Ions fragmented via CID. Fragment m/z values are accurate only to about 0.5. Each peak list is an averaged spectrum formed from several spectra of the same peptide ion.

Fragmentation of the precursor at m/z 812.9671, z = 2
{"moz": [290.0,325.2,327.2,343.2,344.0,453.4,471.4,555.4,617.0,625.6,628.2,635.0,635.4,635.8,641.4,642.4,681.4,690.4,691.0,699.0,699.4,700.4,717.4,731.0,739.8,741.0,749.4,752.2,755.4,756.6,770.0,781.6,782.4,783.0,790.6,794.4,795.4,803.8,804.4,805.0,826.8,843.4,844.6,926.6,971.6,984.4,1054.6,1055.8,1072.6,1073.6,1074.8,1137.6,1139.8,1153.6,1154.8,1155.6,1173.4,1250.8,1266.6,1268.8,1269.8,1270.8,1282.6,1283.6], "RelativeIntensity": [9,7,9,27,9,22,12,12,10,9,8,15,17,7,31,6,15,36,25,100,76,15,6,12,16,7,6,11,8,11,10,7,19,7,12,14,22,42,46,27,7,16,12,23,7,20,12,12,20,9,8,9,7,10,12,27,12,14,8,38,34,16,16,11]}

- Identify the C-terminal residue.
  The residue is lysine (K).

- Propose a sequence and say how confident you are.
  LDKPVTQSDAVKPVK 99%

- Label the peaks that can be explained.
  y3-18	325.2
y3	343.2
y4	471.4
y12^2+	635.0
y6	641.4
y6 isotope	642.4
b13^2+	690.4
y13^2+	699.0
y14^2+ or y7	756.6
b7	782.4
p-18^2+	804.4
y8	843.4
y9	971.6
b9	984.4
y10-18	1054.6
y10	1072.6
y10 isotope	1073.6
b11-17	1137.6
y11-18	1153.6
y12	1268.8
y12 isotope	1269.8
b12	1282.6
b12 isotope	1283.6

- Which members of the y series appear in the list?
  y3, y4, y6, y8, y9, y10, y12 and y13.

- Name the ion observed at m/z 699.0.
  m/z 699.0 represents y13^2+, namely the last 13 residues (KPVTQSDAVKPVK), charge 2+.

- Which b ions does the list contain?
  b7, b9, b12 and b13.